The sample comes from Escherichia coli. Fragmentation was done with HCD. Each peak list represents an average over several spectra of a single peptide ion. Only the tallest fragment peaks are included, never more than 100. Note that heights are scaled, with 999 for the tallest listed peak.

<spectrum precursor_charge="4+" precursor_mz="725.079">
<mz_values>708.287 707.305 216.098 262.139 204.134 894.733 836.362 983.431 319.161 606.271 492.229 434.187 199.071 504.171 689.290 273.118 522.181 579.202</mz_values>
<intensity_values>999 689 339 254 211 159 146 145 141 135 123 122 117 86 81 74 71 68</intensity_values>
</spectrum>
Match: TNGPLNEQLHERHDASDFETNTEDK
Assignment confidence: very likely
Bonds covered: 7 of 24; Protein match: Disulfide-bond oxidoreductase YghU (yghU, Q46845); Species: Escherichia coli; Order not shown by the fragments: T1-N2, P4-D17, E19-T20, T22-E23, D24-K25
Labelled peaks: 262.14 = y2, 492.23 = y4, 606.27 = y5, 836.36 = y7, 983.43 = y8, 894.73 = y23^3, 216.10 = b2, 273.12 = b3, 199.07 = b2-NH3